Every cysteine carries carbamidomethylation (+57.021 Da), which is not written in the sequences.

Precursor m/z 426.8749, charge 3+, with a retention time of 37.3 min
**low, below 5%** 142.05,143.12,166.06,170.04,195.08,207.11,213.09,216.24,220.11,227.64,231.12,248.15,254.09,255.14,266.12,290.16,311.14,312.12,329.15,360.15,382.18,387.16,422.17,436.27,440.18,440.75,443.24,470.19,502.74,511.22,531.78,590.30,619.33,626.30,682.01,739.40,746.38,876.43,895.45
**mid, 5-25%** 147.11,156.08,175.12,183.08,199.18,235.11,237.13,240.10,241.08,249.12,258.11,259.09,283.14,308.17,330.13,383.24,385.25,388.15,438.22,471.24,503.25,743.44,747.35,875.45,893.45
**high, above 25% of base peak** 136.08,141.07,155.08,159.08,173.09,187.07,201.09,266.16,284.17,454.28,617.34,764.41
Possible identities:
1) GEAEQFYAVHK | 99%
Chemical formula: C58H83N15O18
Monoisotopic mass: 1277.6041 Da
Mass error: -0.9 ppm
Intensity explained: 69%
Backbone bonds with an ion: 9 of 10
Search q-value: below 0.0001
Measured neutral mass: 1277.603 Da
Ions assigned:
- 136.08: imm Y
- 147.11: y1+
- 159.08: a2+
- 173.09: EA-CO internal
- 183.08: EA-H2O internal
- 187.07: b2+
- 201.09: EA internal
- 207.11: YA-CO internal
- 227.64: y4++
- 235.11: YA internal
- 237.13: VH internal
- 240.10: b3-H2O+
- 258.11: b3+
- 266.16: y2-H2O+
- 283.14: FY-CO internal
- 284.17: y2+
- 308.17: AVH internal
- 311.14: FY internal
- 312.12: EAE-H2O internal
- 329.15: AEQ internal
- 330.13: EAE internal
- 382.18: FYA internal
- 383.24: y3+
- 387.16: b4+
- 438.22: y7-NH3++
- 454.28: y4+
- 471.24: YAVH internal
- 502.74: y8-NH3++
- 617.34: y5+
- 764.41: y6+
- 875.45: y7-NH3+

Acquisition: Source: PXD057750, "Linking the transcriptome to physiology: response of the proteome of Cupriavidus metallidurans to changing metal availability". The sample under study is from Cupriavidus metallidurans CH34. Experimental condition: medium: Tris-buffered mineral salt medium with sodium gluconate. The peptides result from digestion with trypsin. MS/MS on Orbitrap Exploris 480, fragmentation by HCD.